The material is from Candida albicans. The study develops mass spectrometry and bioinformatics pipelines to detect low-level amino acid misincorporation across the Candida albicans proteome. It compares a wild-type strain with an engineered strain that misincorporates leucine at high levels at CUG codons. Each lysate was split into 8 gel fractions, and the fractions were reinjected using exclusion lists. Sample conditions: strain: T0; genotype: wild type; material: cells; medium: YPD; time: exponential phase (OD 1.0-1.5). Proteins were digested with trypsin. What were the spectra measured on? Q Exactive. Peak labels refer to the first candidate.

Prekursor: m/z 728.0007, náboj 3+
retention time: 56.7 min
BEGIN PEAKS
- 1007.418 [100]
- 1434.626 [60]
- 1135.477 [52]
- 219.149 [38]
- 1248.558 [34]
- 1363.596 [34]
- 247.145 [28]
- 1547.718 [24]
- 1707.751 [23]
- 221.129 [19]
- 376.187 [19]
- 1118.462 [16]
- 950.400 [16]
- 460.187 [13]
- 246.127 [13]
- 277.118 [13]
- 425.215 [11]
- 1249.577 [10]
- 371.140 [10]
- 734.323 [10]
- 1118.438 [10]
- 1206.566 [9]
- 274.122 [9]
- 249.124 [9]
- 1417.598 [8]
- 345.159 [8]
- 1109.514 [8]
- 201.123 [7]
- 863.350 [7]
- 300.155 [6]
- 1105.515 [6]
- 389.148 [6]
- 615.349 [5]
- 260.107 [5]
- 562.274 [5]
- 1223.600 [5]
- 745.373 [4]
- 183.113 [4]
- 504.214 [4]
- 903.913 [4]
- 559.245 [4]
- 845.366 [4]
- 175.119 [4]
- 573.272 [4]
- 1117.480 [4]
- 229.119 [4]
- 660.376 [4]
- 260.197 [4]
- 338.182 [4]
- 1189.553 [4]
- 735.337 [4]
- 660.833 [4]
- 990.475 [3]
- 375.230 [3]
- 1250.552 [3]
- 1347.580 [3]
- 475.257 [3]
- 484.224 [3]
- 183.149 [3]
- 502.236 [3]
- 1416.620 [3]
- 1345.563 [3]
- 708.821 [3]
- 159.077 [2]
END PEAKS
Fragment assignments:
175.119,y1 +R
338.182,y2 +Y
425.215,y3 +S
562.274,y4 +H
734.323,y5 +D[Carbamidomethyl]
950.400,y7 +SE
1007.418,y8 +G
504.214,y8^2
1135.477,y9 +Q
1248.558,y10 +L
1363.596,y11 +D
1434.626,y12 +A
1547.718,y13 +L
1707.751,y14 +C[Carbamidomethyl]
903.913,y15^2 +V
247.145,b2 +VF
376.187,b3 +E
475.257,b4 +V
1117.480,y9-H2O
1416.620,y12-H2O
1417.598,y12-NH3
219.149,a2
201.123,int EV-CO
229.119,int EV
246.127,int C[Carbamidomethyl]L-CO
249.124,int FE-CO
260.107,int VC[Carbamidomethyl]
274.122,int C[Carbamidomethyl]L
277.118,int FE
300.155,int LAD
345.159,int C[Carbamidomethyl]LA
371.140,int EVC[Carbamidomethyl]-H2O
389.148,int EVC[Carbamidomethyl]
460.187,int C[Carbamidomethyl]LAD
502.236,int EVC[Carbamidomethyl]L
Match: VFEVC[Carbamidomethyl]LADLQGSED[Carbamidomethyl]HSYR [85%]
PTMs: carbamidomethylation on C5 and carbamidomethylation on D14; Molecular formula: C93H140N26O33S; Precursor mass error: +0.3 ppm; Bonds covered: 15 of 17; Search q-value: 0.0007; Order not shown by the fragments: V1-F2, S12-E13